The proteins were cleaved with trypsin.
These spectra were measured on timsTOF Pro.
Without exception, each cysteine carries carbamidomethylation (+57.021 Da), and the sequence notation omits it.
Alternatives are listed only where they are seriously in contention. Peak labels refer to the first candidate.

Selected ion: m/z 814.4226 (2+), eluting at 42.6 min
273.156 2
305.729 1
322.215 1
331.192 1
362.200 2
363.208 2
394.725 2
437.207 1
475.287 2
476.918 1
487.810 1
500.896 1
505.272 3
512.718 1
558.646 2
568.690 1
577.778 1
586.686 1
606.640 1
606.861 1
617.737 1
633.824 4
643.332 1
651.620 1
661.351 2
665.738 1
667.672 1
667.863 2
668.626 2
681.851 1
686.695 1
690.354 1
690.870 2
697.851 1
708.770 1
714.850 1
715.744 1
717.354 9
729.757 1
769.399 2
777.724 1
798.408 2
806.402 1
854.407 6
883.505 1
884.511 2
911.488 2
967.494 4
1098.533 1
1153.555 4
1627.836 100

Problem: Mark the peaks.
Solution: y4 505.272 | y6 717.354 | y7 854.407 | y8 967.494 | y10 1153.555 | y11++ 633.824 | y12++ 690.354 | b3 362.200 | b4 475.287 | b6 661.351 | b8 911.488 | b12++ 697.851 | y12-NH3++ 681.851 | b6-H2O 643.332 | a8 883.505 | prec 1627.836

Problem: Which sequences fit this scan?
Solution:
1. TFIIGELHPDDRSK | 0.99